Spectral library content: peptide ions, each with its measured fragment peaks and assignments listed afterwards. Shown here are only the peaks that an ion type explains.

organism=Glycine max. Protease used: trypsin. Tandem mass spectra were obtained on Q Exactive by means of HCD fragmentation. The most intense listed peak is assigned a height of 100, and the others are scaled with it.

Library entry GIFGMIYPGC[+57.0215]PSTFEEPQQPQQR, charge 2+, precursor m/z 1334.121
315.112 10 internal-PGC[+57.0215]
478.248 5 a5
499.197 2 internal-PGC[+57.0215]PS
506.243 17 b5
511.263 2 y4-NH3
528.288 33 y4
591.331 6 a6
619.326 10 b6
656.344 3 y5
754.396 3 a7
782.391 5 b7
864.431 4 y7-NH3
881.456 46 y7
943.426 11 y16++
1010.500 6 y8
1024.958 6 y17++
1025.458 11 y17++ M+1
1139.545 4 y9
1286.610 3 y10
1387.653 10 y11
1571.740 35 y13
1788.793 13 y15
1885.847 100 y16
2048.911 22 y17
Estimated probability: 0.99

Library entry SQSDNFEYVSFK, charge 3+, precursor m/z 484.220
102.055 25 imm E
120.081 100 imm F
129.102 12 y1-H2O
130.086 5 y1-NH3
136.076 34 imm Y
147.113 20 y1
199.072 3 b2-NH3
216.098 22 b2
235.144 12 internal-YV-CO
263.138 6 internal-YV
277.117 2 internal-FE
293.112 2 internal-EY
294.181 15 y2
317.109 3 internal-SDN
381.212 38 y3
418.156 6 b4
480.281 18 y4
514.189 2 b5-H2O
515.172 3 b5-NH3
532.199 10 b5
643.344 28 y5
661.256 2 b6-H2O
679.267 8 b6
754.374 8 y6-H2O
772.385 8 y6
Estimated probability: 0.99

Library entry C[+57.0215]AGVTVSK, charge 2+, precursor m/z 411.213
60.045 6 imm S
72.082 31 imm V
84.081 13 imm K-NH3
129.102 49 y1-H2O
133.043 40 a1
147.113 24 y1
187.107 7 internal-VS
204.080 100 a2
232.075 28 b2
234.144 55 y2
240.134 9 internal-GVT-H2O
258.145 6 internal-GVT
289.096 8 b3
333.214 7 y3
402.207 23 p-H2O++
434.260 31 y4
590.350 46 y6
661.387 9 y7
Estimated probability: 0.99

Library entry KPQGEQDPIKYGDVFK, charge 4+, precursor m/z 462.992
129.102 92 y1-H2O
147.113 31 y1
183.149 100 internal-PI-CO
211.144 19 internal-PI
226.155 88 b2
294.181 28 y2
337.187 18 b3-NH3
354.213 33 b3
356.203 28 y9+++
428.731 40 y7++
508.277 24 y4
533.800 70 y9++
534.301 78 y9++ M+1
540.276 78 b5
565.298 44 y5
582.307 27 y10-H2O++
668.334 22 b6
728.358 43 y6
856.454 44 y7
Estimated probability: 0.99

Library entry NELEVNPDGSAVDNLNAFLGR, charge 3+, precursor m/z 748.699
175.119 13 y1
213.086 11 internal-PD
215.103 6 internal-VD
216.098 31 a2
226.082 10 b2-H2O
230.077 9 internal-DN
232.140 40 y2
243.133 12 internal-EL
244.093 70 b2
270.108 11 internal-PDG
340.150 8 b3-NH3
345.224 23 y3
357.139 9 internal-PDGS
357.177 48 b3
486.219 41 b4
492.292 29 y4
527.246 8 internal-PDGSAV
563.330 22 y5
585.287 27 b5
677.371 100 y6
699.329 28 b6
773.387 8 y15++
790.455 27 y7
887.479 6 y8-NH3
904.499 40 y8
1002.500 10 y9-NH3
1019.524 96 y9
1037.454 9 b10-H2O
1118.592 29 y10
1189.629 20 y11
Estimated probability: 0.99